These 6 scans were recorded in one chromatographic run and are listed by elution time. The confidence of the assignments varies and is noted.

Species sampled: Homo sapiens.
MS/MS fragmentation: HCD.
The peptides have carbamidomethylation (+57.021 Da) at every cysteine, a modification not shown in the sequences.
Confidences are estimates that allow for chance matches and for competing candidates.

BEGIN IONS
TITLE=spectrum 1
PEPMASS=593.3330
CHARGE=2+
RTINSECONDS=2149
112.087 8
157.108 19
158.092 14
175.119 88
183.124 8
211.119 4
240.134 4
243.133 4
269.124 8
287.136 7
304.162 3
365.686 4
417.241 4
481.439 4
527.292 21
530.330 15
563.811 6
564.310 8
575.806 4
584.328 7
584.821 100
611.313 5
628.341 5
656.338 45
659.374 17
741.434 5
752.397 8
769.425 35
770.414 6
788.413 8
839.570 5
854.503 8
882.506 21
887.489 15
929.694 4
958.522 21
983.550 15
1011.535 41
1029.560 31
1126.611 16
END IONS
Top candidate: RAAVEELLER
Match probability: 99%
Calculated mass: 1184.6513 Da | Explained intensity: 78% | Bond coverage: 9 of 9 | Source protein: Tubulin-specific chaperone C (TBCC, Q15814) | Measured neutral mass: 1184.651 Da
Annotation: imm(R-NH3) at 112.087, y1-H2O at 157.108, y1-NH3 at 158.092, y1 at 175.119, b2-NH3 at 211.119, int(EL) at 243.133, y2-NH3 at 287.136, y2 at 304.162, y3 at 417.241, b5 at 527.292, y4 at 530.330, p-H2O^2 at 584.328, p-NH3^2 at 584.821, a6 at 628.341, b6 at 656.338, y5 at 659.374, b7-NH3 at 752.397, b7 at 769.425, y6-H2O at 770.414, y6 at 788.413, b8 at 882.506, y7 at 887.489, y8 at 958.522, y9 at 1029.560

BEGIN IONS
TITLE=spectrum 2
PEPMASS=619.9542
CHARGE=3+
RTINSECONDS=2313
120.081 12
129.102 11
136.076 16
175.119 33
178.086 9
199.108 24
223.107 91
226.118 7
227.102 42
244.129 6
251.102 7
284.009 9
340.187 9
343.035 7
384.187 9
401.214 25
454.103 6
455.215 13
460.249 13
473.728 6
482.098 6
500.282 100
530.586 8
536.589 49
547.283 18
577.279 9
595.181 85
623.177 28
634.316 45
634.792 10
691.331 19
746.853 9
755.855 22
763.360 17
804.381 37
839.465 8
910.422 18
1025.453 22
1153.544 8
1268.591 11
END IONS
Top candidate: SYPEIDKDFESSGLDR
Match probability: 99%
Calculated mass: 1856.8428 Da | Explained intensity: 62% | Bond coverage: 12 of 15 | Source protein: Tubulin-specific chaperone C (TBCC, Q15814) | Measured neutral mass: 1856.841 Da
Annotation: imm(F) at 120.081, imm(Y) at 136.076, y1 at 175.119, int(PE-CO) at 199.108, a2 at 223.107, int(PE) at 227.102, int(DK) at 244.129, b2 at 251.102, int(PEI) at 340.187, int(PEID) at 455.215, y4 at 460.249, y14^3 at 536.589, y5 at 547.283, y10^2 at 577.279, y6 at 634.316, y11^2 at 634.792, y12^2 at 691.331, y13-H2O^2 at 746.853, y13^2 at 755.855, y7 at 763.360, y14^2 at 804.381, y8 at 910.422, y9 at 1025.453, y10 at 1153.544

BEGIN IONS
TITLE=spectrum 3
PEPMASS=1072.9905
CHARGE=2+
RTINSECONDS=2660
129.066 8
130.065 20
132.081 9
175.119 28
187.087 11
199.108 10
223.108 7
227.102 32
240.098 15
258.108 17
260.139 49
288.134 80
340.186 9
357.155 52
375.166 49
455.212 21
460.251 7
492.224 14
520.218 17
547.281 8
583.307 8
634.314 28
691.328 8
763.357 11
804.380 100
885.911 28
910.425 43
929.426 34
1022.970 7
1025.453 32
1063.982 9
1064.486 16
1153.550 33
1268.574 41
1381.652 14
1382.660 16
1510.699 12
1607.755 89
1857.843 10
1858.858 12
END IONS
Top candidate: TWSYPEIDKDFESSGLDR
Match probability: 99%
Calculated mass: 2143.9698 Da | Explained intensity: 89% | Bond coverage: 14 of 17 | Source protein: Tubulin-specific chaperone C (TBCC, Q15814) | Measured neutral mass: 2143.966 Da
Annotation: y1 at 175.119, int(PE-CO) at 199.108, int(PE) at 227.102, a2 at 260.139, b2 at 288.134, int(PEI) at 340.186, b3-H2O at 357.155, b3 at 375.166, int(PEID) at 455.212, y4 at 460.251, b4-H2O at 520.218, y5 at 547.281, int(PEIDK) at 583.307, y6 at 634.314, y12^2 at 691.328, y7 at 763.357, y14^2 at 804.380, y15^2 at 885.911, y8 at 910.425, y16^2 at 929.426, y9 at 1025.453, p-H2O^2 at 1063.982, p-NH3^2 at 1064.486, y10 at 1153.550, y11 at 1268.574, y12 at 1381.652, y12 isotope at 1382.660, y13 at 1510.699, y14 at 1607.755, y16 at 1857.843, y16 isotope at 1858.858

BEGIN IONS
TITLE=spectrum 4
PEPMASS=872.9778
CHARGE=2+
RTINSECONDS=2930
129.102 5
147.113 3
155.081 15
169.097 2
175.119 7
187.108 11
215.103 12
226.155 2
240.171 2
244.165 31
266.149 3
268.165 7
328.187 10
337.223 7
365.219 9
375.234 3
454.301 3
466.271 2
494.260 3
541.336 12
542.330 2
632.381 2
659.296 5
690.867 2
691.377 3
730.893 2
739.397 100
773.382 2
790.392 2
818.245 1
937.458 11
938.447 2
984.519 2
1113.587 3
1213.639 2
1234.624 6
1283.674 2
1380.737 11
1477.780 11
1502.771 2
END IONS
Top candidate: PGIPPAVESIQDSPLPK
Match probability: 99%
Calculated mass: 1743.9407 Da | Explained intensity: 75% | Bond coverage: 10 of 16 | Source protein: Tubulin-specific chaperone C (TBCC, Q15814) | Measured neutral mass: 1743.941 Da
Annotation: y1-H2O at 129.102, y1 at 147.113, b2 at 155.081, int(PA) at 169.097, y2-H2O at 226.155, a3 at 240.171, y2 at 244.165, int(PPA) at 266.149, b3 at 268.165, a4 at 337.223, b4 at 365.219, y4 at 454.301, int(PPAVE) at 494.260, y5 at 541.336, b7 at 632.381, y13^2 at 690.867, y14-NH3^2 at 730.893, y14^2 at 739.397, y9 at 984.519, y10 at 1113.587, y12 at 1283.674, y13 at 1380.737, y14 at 1477.780

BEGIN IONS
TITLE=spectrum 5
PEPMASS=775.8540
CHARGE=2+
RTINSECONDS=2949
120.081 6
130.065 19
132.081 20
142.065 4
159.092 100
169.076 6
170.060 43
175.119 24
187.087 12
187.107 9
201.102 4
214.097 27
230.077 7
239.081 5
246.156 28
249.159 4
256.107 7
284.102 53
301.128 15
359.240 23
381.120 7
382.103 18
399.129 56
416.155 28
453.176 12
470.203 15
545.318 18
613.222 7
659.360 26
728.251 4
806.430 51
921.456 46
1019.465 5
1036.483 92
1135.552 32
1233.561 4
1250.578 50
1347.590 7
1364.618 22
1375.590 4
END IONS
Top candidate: WNDVDDFNWLAR
Match probability: 99%
Calculated mass: 1549.6950 Da | Explained intensity: 76% | Bond coverage: 11 of 11 | Source protein: Tubulin-specific chaperone C (TBCC, Q15814) | Measured neutral mass: 1549.693 Da
Annotation: imm(F) at 120.081, imm(W) at 159.092, y1 at 175.119, int(ND) at 230.077, y2 at 246.156, b2-NH3 at 284.102, b2 at 301.128, y3 at 359.240, b3-NH3 at 399.129, b3 at 416.155, y4 at 545.318, b5-NH3 at 613.222, y5 at 659.360, b6-NH3 at 728.251, y6 at 806.430, y7 at 921.456, y8-NH3 at 1019.465, y8 at 1036.483, y9 at 1135.552, y10-NH3 at 1233.561, y10 at 1250.578, y11-NH3 at 1347.590, y11 at 1364.618

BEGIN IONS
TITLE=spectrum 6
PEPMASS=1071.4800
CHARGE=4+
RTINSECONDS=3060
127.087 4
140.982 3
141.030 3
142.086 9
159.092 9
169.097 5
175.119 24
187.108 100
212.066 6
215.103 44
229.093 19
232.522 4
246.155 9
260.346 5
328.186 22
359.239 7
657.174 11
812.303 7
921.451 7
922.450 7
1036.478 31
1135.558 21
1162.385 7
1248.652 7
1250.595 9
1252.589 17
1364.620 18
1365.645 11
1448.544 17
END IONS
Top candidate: YTWSYPEIDKDFESSGLDRSKNNWNDVDDFNWLAR
Match probability: 60%
Measured neutral mass: 4281.891 Da
Annotation: imm(W) at 159.092, y1 at 175.119, y2 at 246.155, y3 at 359.239, y7 at 921.451, y7 isotope at 922.450, y8 at 1036.478, y9 at 1135.558, y10 at 1250.595, y21-H2O^2 at 1252.589, y11 at 1364.620